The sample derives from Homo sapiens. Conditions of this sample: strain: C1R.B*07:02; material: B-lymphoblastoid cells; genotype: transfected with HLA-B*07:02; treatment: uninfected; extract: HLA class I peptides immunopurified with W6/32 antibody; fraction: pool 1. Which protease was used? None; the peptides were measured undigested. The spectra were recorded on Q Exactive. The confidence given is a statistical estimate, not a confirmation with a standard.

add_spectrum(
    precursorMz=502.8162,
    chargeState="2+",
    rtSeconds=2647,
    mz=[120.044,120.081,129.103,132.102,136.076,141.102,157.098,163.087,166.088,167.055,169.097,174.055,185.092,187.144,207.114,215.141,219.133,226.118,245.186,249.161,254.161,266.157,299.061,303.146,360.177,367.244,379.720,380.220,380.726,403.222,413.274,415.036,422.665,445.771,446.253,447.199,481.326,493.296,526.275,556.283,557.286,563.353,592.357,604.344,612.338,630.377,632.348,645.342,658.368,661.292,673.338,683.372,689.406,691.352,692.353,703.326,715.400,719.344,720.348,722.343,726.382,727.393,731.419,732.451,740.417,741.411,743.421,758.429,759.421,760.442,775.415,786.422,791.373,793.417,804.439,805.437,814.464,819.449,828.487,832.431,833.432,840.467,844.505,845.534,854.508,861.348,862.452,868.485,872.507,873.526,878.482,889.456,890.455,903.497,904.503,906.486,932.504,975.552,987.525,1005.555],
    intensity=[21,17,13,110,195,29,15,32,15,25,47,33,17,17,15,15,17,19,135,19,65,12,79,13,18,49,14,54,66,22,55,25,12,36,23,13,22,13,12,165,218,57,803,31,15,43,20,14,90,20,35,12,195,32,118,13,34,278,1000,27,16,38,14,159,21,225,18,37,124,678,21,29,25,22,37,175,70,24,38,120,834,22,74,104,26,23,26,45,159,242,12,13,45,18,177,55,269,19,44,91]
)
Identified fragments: 132.10 [y1], 245.19 [y2], 413.27 [y4], 254.16 [b2], 367.24 [b3], 592.36 [b5], 689.41 [b6], 760.44 [b7], 380.73 [b7++], 873.53 [b8], 743.42 [b7-NH3], 732.45 [a7], 845.53 [a8], 604.34 [int. PLPQPA]
Assignment: RPLPQPALL
Probability: 99%
Chemical formula: C47H81N13O11; Precursor error: -0.0 ppm; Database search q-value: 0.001; Species: Homo sapiens